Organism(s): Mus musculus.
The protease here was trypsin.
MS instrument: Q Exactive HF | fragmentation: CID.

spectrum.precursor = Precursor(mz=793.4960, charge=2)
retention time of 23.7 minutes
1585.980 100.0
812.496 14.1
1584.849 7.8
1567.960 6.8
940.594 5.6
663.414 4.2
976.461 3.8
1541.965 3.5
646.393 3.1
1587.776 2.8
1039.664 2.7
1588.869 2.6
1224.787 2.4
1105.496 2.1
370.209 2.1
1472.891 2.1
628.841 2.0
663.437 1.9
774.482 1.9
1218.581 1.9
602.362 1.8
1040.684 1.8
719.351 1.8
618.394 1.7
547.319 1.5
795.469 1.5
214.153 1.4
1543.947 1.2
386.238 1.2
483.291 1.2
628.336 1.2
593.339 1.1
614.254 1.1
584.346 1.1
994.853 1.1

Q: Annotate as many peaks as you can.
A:
y_5: 602.36
y_7: 812.50
y_8: 940.59
y_9: 1039.66
y_10: 1224.79
y_11^2+: 663.41
y_12: 1472.89
b_4: 547.32
b_5: 646.39
b_6: 774.48
y_5-18: 584.35
y_7-17: 795.47
a_5: 618.39
parent: 1585.98
internal TK[+57.0215]V: 386.24

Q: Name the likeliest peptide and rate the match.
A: LFTK[+57.0215]VKPLLNSIR 90%

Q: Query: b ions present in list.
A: b4, b5 and b6.

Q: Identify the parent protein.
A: Myosin-9 (Myh9, Q8VDD5), residues 830 to 842.

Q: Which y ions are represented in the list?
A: y5, y7, y8, y9, y10, y11 and y12.

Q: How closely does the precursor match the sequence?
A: Calculated m/z: 793.4931; error: +3.7 ppm.